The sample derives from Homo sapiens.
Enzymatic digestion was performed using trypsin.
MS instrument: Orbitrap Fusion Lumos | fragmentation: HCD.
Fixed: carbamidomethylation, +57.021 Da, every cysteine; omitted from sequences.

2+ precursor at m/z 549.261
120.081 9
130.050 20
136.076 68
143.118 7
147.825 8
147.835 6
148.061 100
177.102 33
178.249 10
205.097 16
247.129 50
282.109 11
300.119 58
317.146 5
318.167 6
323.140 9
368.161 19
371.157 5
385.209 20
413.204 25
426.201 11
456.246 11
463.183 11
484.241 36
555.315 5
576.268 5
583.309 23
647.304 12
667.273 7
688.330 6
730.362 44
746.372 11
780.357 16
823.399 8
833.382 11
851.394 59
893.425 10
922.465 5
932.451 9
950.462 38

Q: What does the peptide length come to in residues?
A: Peptide length = 10 residues.

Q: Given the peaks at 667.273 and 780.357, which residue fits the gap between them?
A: gap=113.084; residue=leucine or isoleucine (L/I); residue mass=113.084

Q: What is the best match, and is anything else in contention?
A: GFYPSDIAVE [99%]

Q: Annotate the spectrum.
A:
120.081 imm. F
130.050 y(1)-H2O
136.076 imm. Y
148.061 y(1)
177.102 a(2)
205.097 b(2)
247.129 y(2)
282.109 int PSD-H2O
300.119 int PSD
318.167 y(3)
368.161 b(3)
413.204 int PSDI
463.183 int YPSD
484.241 int PSDIA
583.309 int PSDIAV
667.273 b(6)
730.362 y(7)
780.357 b(7)
823.399 a(8)
833.382 b(8)-H2O
851.394 b(8)
893.425 y(8)
922.465 a(9)
932.451 b(9)-H2O
950.462 b(9)

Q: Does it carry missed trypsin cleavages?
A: None.

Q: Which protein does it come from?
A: Immunoglobulin gamma-1 heavy chain (P0DOX5), residues 373 to 382; it is shared, with other genes numbering 3.

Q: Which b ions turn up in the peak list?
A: b2, b3, b6, b7, b8 and b9.

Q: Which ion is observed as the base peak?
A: mz=148.061; ion=y(1); description=the last residue (E), charge 1+